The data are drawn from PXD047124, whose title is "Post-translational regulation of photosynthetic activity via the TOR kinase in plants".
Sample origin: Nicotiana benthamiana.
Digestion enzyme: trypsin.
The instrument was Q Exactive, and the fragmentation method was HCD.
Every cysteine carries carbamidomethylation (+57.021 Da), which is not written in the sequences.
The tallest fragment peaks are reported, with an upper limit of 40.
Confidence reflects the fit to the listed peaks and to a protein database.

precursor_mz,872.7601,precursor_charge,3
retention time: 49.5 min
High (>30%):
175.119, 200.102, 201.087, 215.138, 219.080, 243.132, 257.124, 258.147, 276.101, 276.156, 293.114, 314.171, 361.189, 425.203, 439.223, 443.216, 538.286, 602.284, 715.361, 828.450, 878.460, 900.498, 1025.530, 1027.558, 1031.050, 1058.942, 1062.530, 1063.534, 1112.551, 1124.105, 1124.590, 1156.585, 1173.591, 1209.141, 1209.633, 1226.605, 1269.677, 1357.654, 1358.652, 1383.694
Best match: EIAELYEQEQNLEQAIIYYEK
Conf.: 99%
Other possibilities: none
Formula: C118H178N26O41 | Matched intensity: 48% | Cleavages seen: 12 of 20 | Measured neutral mass: 2615.258 Da | Order not shown by the fragments: E1-I2, L5-Q10, Q14-A15, E20-K21
Assigned peaks: {"276.16": "y(2)", "439.22": "y(3)", "602.28": "y(4)", "715.36": "y(5)", "828.45": "y(6)", "1027.56": "y(8)", "1156.59": "y(9)", "1269.68": "y(10)", "1383.69": "y(11)", "243.13": "b(2)", "314.17": "b(3)", "443.22": "b(4)", "258.15": "y(2)-H2O", "425.20": "b(4)-H2O", "538.29": "b(5)-H2O", "215.14": "a(2)", "200.10": "int QA", "201.09": "int AE", "293.11": "int YE"}